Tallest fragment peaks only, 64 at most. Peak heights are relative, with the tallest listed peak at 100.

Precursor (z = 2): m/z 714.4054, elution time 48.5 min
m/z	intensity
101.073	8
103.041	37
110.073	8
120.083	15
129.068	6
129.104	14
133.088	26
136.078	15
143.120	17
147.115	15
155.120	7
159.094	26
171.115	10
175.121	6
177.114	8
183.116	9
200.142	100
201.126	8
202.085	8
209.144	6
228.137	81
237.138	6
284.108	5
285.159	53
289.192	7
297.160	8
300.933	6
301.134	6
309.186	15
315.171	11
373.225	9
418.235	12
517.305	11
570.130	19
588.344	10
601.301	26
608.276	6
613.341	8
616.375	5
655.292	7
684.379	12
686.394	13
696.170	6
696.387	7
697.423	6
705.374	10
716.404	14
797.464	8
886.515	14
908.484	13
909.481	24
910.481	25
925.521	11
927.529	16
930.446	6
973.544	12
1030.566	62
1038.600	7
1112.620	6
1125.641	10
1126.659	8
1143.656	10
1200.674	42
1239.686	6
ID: NIGIGSGIQAVEAAK
Certainty: 0.99
Precursor error: +12.8 ppm; Matched intensity: 53%; Measured neutral mass: 1426.796 Da; Order taken from the database: N1-I2, G7-I8
Peaks accounted for:
- imm(Q), 101.073
- y1-H2O, 129.104
- internal IG-CO, 143.120
- y1, 147.115
- internal IG, 171.115
- a2, 200.142
- y2-NH3, 201.126
- internal GSG, 202.085
- b2, 228.137
- b3, 285.159
- y3, 289.192
- internal GIGS, 315.171
- y4, 418.235
- y5, 517.305
- y6, 588.344
- y7, 716.404
- y9, 886.515
- y10, 973.544
- y11, 1030.566
- y12-H2O, 1125.641
- y12, 1143.656
- y13, 1200.674

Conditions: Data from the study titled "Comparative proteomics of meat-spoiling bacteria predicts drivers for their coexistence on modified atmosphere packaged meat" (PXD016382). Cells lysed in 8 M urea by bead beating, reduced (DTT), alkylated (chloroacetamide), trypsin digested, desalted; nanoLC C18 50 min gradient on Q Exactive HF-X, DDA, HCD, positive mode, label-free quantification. Experimental condition: material: bacterial cells; medium: meat simulation medium; time: exponential growth phase. enzyme=trypsin. The instrument was Q Exactive HF-X, and the fragmentation method was HCD.